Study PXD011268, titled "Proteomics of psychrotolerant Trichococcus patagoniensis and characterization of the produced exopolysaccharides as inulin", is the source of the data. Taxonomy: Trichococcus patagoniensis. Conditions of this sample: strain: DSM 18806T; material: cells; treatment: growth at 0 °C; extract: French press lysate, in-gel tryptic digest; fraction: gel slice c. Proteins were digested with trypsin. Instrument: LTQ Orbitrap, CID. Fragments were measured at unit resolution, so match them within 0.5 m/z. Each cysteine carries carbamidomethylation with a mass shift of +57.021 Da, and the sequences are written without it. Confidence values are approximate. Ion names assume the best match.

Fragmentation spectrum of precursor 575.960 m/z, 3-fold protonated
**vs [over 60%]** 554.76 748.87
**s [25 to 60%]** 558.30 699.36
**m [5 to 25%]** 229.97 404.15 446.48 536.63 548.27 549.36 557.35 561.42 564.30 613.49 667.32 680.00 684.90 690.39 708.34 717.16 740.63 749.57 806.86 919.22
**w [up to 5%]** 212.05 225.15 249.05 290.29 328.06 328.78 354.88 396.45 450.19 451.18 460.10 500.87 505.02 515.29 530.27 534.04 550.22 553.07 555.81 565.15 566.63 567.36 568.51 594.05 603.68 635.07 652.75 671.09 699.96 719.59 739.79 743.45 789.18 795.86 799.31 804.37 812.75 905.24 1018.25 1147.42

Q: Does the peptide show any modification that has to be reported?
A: Yes; oxidation on M12.

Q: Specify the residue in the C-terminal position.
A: Lysine, K.

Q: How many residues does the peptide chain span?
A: Length: 14 residues.

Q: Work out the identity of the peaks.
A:
y3 +M[+15.9949]RK: 450.19
y5 +EE: 708.34
y6^2+ +V: 404.15
y11^2+: 699.36
y12^2+ +V: 748.87
b2 +TQ: 229.97
b8: 919.22
b8^2+: 460.10
b10 +VE: 1147.42
b2-H2O: 212.05

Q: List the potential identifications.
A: TQVGDRYVVEEM[+15.9949]RK (0.99)

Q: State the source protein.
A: Phosphoglucosamine mutase (glmM, A0A2T5INY0), residues 307 to 320.

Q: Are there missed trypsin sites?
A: Missed after R6 and R13; count 2.